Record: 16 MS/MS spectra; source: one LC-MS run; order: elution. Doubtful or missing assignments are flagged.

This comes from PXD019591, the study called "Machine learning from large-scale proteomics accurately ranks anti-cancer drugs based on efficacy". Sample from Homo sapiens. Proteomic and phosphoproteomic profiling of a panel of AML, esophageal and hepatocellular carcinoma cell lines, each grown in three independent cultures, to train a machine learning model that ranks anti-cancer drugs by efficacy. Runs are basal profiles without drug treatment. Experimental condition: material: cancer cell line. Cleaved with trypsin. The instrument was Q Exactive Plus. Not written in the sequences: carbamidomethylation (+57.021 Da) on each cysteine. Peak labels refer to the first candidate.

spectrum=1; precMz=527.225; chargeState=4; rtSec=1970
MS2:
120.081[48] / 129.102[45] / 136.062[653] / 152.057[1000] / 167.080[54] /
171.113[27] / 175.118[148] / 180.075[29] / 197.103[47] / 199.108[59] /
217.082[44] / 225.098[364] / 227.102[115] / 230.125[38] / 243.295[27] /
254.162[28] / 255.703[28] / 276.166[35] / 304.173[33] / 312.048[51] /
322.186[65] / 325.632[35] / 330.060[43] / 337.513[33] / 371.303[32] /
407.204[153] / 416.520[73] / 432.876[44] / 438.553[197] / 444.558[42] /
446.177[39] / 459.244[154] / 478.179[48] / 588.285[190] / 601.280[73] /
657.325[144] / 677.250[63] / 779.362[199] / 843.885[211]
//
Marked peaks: 175.118 y1, 322.186 y2, 459.244 y3, 230.125 y3++, 588.285 y4, 407.204 y6++, 225.098 b2, 304.173 y2-H2O, 657.325 y10-H3PO4++, 779.362 y12-H3PO4++, 843.885 y13-H3PO4++, 677.250 b6-H2O, 197.103 a2, 120.081 Imm-F
Plausible peptides: {"HSPEEDFRQS[+79.9663]PQEHFR": "very strong, 99%"}

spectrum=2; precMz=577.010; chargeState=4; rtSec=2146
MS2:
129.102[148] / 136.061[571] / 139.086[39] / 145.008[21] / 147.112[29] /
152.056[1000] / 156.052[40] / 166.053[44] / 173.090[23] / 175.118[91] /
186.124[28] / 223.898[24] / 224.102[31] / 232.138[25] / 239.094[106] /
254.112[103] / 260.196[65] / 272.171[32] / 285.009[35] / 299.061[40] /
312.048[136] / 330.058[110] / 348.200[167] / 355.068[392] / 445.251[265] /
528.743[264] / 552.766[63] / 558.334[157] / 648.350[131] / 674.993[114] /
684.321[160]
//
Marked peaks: 175.118 y1, 232.138 y2, 445.251 y4, 558.334 y5, 348.200 y6++, 254.112 b3-H3PO4
Plausible peptides: {"S[+79.9663]PSGSQRPSVSDDTEHLVNGR": "weak, 55%", "SPS[+79.9663]GSQRPSVSDDTEHLVNGR": "very weak, 10%", "SPSGSQRPSVS[+79.9663]DDTEHLVNGR": "very weak, 10%", "SPSGSQRPS[+79.9663]VSDDTEHLVNGR": "very weak, 5%"}
These differ only in where the modification sits.

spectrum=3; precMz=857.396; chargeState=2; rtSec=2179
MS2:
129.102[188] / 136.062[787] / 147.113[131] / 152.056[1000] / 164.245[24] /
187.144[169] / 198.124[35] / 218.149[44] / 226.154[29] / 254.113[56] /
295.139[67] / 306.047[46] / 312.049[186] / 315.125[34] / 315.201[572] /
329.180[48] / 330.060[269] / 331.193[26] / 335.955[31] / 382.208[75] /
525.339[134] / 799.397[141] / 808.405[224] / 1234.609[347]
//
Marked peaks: 147.113 y1, 218.149 y2, 315.201 y3, 525.339 y5, 329.180 b3, 129.102 y1-H2O, 382.208 b4-H2O, 187.144 a2, 808.405 p-H3PO4++
Plausible peptides: {"TLNAET[+79.9663]PKSS[+79.9663]PLPAK": "very weak, 30%", "T[+79.9663]LNAETPKSS[+79.9663]PLPAK": "very weak, 25%", "TLNAETPKS[+79.9663]S[+79.9663]PLPAK": "very weak, 10%", "T[+79.9663]LNAET[+79.9663]PKSSPLPAK": "very weak, 5%"}
These differ only in where the modification sits.

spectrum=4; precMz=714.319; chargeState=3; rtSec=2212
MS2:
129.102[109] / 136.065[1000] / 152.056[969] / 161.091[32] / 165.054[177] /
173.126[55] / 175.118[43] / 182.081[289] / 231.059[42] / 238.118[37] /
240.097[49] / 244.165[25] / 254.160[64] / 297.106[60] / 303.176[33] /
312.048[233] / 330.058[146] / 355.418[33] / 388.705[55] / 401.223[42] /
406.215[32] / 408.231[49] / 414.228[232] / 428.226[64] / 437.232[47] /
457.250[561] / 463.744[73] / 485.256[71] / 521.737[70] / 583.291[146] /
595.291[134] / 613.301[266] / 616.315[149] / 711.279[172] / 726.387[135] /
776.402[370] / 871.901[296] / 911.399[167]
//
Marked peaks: 175.118 y1, 303.176 y2, 457.250 y4, 711.279 y6, 911.399 y8, 254.160 b2, 408.231 b4, 521.737 b10++, 613.301 y6-H3PO4, 726.387 y7-H3PO4, 776.402 b8-H3PO4, 388.705 b8-H3PO4++, 437.232 b9-H3PO4++
Plausible peptides: {"RPPGPTTS[+79.9663]PASTSLSS[+79.9663]PGQR": "weak, 55%", "RPPGPTT[+79.9663]SPASTSLSS[+79.9663]PGQR": "very weak, 20%", "RPPGPT[+79.9663]TSPASTSLSS[+79.9663]PGQR": "very weak, 10%", "RPPGPTTS[+79.9663]PASTSLS[+79.9663]SPGQR": "very weak, 5%"}
These differ only in where the modification sits.

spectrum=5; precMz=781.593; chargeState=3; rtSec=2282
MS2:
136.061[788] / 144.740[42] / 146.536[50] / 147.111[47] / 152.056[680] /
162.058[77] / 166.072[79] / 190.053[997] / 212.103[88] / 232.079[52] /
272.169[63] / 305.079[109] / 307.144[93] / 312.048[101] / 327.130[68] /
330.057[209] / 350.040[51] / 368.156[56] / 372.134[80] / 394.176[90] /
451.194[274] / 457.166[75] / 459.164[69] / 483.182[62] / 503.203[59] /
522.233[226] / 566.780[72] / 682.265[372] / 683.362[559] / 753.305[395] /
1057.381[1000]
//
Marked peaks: 147.111 y1, 307.144 y2, 394.176 y3, 451.194 y4, 522.233 y5, 682.265 y6, 753.305 y7, 457.166 y8++, 1057.381 y10, 190.053 b1, 305.079 b2, 368.156 y7-H2O++, 162.058 a1, 212.103 PN internal, 327.130 DPN internal, 372.134 PNC internal, 459.164 PNCS internal
Plausible peptides: {"[+42.0106]-M[+15.9949]DPNCSCS[+79.9663]PVGSCACAGSCK": "moderate, 80%", "[+42.0106]-M[+15.9949]DPNCS[+79.9663]CSPVGSCACAGSCK": "very weak, 20%"}
These differ only in where the modification sits.

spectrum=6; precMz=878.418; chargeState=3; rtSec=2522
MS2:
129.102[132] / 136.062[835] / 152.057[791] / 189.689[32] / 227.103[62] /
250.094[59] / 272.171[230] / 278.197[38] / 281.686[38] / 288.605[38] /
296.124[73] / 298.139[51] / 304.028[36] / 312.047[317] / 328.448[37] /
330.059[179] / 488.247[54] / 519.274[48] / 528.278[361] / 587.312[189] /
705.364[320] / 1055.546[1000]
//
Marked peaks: 272.171 y2, 488.247 y4, 587.312 y5, 1055.546 y10, 528.278 y10++, 519.274 y10-H2O++, 298.139 PEA internal
Plausible peptides: {"KELQAEATVSGS[+79.9663]PEAPGTNVVSEPR": "weak, 45%", "KELQAEATVS[+79.9663]GSPEAPGTNVVSEPR": "very weak, 10%", "KELQAEAT[+79.9663]VSGSPEAPGTNVVSEPR": "very weak, 5%"}
These differ only in where the modification sits.

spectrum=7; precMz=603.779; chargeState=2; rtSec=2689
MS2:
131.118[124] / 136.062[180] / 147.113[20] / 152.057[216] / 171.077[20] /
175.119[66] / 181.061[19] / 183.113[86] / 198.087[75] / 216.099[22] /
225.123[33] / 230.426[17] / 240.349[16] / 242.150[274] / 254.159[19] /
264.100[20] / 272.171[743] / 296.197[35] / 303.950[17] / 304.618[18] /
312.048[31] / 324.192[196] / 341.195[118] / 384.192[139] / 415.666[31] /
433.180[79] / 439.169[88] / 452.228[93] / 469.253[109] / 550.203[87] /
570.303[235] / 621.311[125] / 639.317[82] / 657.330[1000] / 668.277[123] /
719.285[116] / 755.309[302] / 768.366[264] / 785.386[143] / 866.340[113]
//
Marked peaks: 175.119 y1, 272.171 y2, 439.169 y3, 668.277 y5, 755.309 y6, 324.192 b3, 254.159 y2-H2O, 341.195 y3-H3PO4, 469.253 y4-H3PO4, 550.203 y4-NH3, 570.303 y5-H3PO4, 657.330 y6-H3PO4, 785.386 y7-H3PO4, 866.340 y7-NH3, 433.180 y7-H2O++, 183.113 a2, 296.197 a3, 198.087 QS-H2O internal, 216.099 QS internal, 242.150 LQ internal
Plausible peptides: {"[-17.0265]-QVLQSTQS[+79.9663]PR": "very strong, 99%"}

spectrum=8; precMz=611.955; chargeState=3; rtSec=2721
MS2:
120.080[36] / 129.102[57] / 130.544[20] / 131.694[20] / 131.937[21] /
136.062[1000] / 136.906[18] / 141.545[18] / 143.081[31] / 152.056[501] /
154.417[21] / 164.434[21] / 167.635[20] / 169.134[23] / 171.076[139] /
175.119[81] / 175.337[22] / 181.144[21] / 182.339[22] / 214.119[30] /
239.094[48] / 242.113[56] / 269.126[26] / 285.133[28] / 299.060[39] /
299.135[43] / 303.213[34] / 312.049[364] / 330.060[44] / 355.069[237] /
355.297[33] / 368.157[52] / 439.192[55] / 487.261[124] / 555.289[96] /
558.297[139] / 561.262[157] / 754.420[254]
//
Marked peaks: 175.119 y1, 487.261 y5, 558.297 y6, 754.420 y8, 171.076 b2, 242.113 b3, 299.135 b4, 555.289 y13-H3PO4++, 368.157 b5-H2O, 439.192 b6-H2O, 143.081 a2, 214.119 a3
Plausible peptides: {"[+42.0106]-AGAGSAAVSGAGT[+79.9663]PVAGPTGR": "moderate, 75%", "[+42.0106]-AGAGSAAVS[+79.9663]GAGTPVAGPTGR": "very weak, 10%"}
These differ only in where the modification sits.

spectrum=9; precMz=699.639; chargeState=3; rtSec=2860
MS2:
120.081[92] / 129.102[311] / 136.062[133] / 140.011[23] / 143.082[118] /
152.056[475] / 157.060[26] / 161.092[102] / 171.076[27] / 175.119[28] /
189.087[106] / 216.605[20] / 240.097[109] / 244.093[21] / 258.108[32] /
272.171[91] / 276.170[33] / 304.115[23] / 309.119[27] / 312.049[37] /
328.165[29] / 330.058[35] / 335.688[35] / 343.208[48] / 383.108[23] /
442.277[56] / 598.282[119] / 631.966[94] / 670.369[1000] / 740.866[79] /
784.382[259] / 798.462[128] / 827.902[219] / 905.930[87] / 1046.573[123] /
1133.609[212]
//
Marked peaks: 175.119 y1, 272.171 y2, 343.208 y3, 442.277 y4, 670.369 y6, 335.688 y6++, 798.462 y7, 1046.573 y9, 1133.609 y10, 740.866 y13++, 784.382 y14++, 827.902 y15++, 189.087 b2, 905.930 y17-H3PO4++, 171.076 b2-H2O, 258.108 b3-H3PO4, 161.092 a2, 276.170 FK internal, 304.115 SDT internal, 328.165 PMV internal, 120.081 Imm-F
Plausible peptides: {"STS[+79.9663]SSSDTMSTFKPMVAPR": "moderate, 65%", "STSS[+79.9663]SSDTMSTFKPMVAPR": "very weak, 30%"}
These differ only in where the modification sits.

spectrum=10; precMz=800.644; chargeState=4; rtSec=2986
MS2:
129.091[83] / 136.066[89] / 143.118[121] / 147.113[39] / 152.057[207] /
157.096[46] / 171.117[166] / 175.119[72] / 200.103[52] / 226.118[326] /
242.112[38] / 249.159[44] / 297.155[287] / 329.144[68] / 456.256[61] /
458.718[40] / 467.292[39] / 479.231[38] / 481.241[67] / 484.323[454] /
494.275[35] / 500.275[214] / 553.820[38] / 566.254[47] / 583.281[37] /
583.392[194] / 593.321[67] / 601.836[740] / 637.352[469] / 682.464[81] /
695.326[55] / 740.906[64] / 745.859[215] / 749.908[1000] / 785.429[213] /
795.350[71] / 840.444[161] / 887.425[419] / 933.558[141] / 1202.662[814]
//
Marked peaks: 175.119 y1, 484.323 y4, 583.392 y5, 682.464 y6, 933.558 y8, 1202.662 y11, 601.836 y11++, 637.352 y12++, 749.908 y14++, 500.275 y14+++, 785.429 y15++, 593.321 y11-NH3++, 740.906 y14-H2O++, 840.444 y16-H2O++, 297.155 b4-H2O, 481.241 b6-H2O, 143.118 a2, 200.103 AQ internal, 226.118 PQ internal, 242.112 SGP internal, 329.144 SGPS internal, 566.254 PQAPGD internal, 583.281 PQSAQA internal
Plausible peptides: {"VASGPSPGEGIS[+79.9663]PQSAQAPQAPGDNHVVPVLR": "weak, 40%", "VASGPS[+79.9663]PGEGISPQSAQAPQAPGDNHVVPVLR": "very weak, 25%", "VAS[+79.9663]GPSPGEGISPQSAQAPQAPGDNHVVPVLR": "very weak, 15%", "VASGPSPGEGISPQS[+79.9663]AQAPQAPGDNHVVPVLR": "very weak, 10%"}
These differ only in where the modification sits.

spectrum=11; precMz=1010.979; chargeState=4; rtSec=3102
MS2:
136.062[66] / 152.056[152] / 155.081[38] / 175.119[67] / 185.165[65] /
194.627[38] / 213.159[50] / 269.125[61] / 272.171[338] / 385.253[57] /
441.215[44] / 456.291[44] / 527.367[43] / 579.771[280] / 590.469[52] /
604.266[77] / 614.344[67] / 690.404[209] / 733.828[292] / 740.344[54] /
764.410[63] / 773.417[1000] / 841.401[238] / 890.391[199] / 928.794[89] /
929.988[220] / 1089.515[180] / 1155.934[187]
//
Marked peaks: 175.119 y1, 272.171 y2, 385.253 y3, 690.404 y6, 213.159 b2, 456.291 b5, 185.165 a2
Plausible peptides: {"IVVGSSVAPGNTAPSPSSPTS[+79.9663]PTSDATTSLEM[+15.9949]NNPHAIPR": "very weak, 10%", "IVVGSSVAPGNTAPSPSS[+79.9663]PTSPTSDATTSLEM[+15.9949]NNPHAIPR": "very weak, 10%", "IVVGSSVAPGNTAPS[+79.9663]PSSPTSPTSDATTSLEM[+15.9949]NNPHAIPR": "very weak, 10%"}
These differ only in where the modification sits.

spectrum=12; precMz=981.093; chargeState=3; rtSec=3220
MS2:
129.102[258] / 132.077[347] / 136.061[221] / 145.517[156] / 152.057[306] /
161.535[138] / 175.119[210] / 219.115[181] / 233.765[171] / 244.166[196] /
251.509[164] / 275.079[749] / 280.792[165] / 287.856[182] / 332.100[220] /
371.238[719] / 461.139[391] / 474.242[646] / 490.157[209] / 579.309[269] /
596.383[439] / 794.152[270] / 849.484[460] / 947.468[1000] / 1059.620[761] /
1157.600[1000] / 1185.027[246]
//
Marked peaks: 175.119 y1, 371.238 y3, 596.383 y5, 947.468 y8, 474.242 y8++, 1157.600 y10, 579.309 y10++, 275.079 b2, 332.100 b3, 461.139 b4, 849.484 y8-H3PO4, 1059.620 y10-H3PO4
Plausible peptides: {"NCGEIFCNACSDNELPLPSS[+79.9663]PKPVR": "moderate, 80%", "NCGEIFCNACSDNELPLPS[+79.9663]SPKPVR": "very weak, 10%"}
These differ only in where the modification sits.

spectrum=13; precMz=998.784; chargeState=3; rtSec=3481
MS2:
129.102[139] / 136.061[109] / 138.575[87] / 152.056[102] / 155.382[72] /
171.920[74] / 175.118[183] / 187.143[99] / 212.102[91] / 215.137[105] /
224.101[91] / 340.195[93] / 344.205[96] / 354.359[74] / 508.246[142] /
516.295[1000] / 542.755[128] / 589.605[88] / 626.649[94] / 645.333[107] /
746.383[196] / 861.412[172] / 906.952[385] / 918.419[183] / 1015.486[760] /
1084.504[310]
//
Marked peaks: 175.118 y1, 516.295 y4, 645.333 y5, 746.383 y6, 861.412 y7, 918.419 y8, 1015.486 y9, 508.246 y9++, 215.137 b2, 1084.504 y10-H3PO4, 542.755 y10-H3PO4++, 187.143 a2, 212.102 PN internal
Plausible peptides: {"TLNAEGTDALGPNVDGTSVS[+79.9663]PGDTEPMIR": "strong, 90%"}

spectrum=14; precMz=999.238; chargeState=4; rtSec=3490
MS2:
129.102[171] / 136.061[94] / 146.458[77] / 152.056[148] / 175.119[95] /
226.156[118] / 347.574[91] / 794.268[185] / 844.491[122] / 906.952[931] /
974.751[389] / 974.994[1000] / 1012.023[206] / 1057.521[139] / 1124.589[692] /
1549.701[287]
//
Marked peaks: 175.119 y1, 844.491 y7, 906.952 y16++, 1012.023 y18++, 1124.589 y20++, 1549.701 b15-H3PO4, 974.751 p-H3PO4++++, 226.156 PK internal, 974.994 p-H3PO4++++ M+1
Plausible peptides: {"[-17.0265]-QASAS[+79.9663]ERLPSVEEAEVPKPLPPASKDEDEDIQSILR": "very weak, 25%", "[-17.0265]-QAS[+79.9663]ASERLPSVEEAEVPKPLPPASKDEDEDIQSILR": "very weak, 20%", "[-17.0265]-QASASERLPS[+79.9663]VEEAEVPKPLPPASKDEDEDIQSILR": "very weak, 15%"}
These differ only in where the modification sits.

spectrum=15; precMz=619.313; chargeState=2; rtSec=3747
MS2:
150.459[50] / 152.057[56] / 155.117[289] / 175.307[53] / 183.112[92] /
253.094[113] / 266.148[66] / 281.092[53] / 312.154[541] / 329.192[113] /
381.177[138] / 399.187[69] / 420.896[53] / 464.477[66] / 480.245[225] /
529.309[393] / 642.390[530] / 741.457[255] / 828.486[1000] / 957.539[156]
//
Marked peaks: 329.192 y3, 529.309 y5, 642.390 y6, 741.457 y7, 828.486 y8, 957.539 y9, 281.092 b2, 183.112 b2-H3PO4, 312.154 b3-H3PO4, 399.187 b4-H3PO4, 253.094 a2
Plausible peptides: {"S[+79.9663]LESVLSLGPR": "strong, 90%"}

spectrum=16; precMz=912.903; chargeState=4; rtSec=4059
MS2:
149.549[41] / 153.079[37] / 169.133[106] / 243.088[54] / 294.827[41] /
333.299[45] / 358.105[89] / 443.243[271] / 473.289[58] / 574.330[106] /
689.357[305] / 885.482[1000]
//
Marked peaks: 473.289 y5, 574.330 y6, 689.357 y7, 885.482 y9, 443.243 y9++
Plausible peptides: {"MDSAGQDINLNS[+79.9663]PNKGLLSDS[+79.9663]MTDVPVDTGVAAR": "very weak, 10%", "MDS[+79.9663]AGQDINLNS[+79.9663]PNKGLLSDSMTDVPVDTGVAAR": "very weak, 10%", "MDSAGQDINLNS[+79.9663]PNKGLLS[+79.9663]DSMTDVPVDTGVAAR": "very weak, 10%", "MDSAGQDINLNS[+79.9663]PNKGLLSDSMT[+79.9663]DVPVDTGVAAR": "very weak, 10%"}
These differ only in where the modification sits.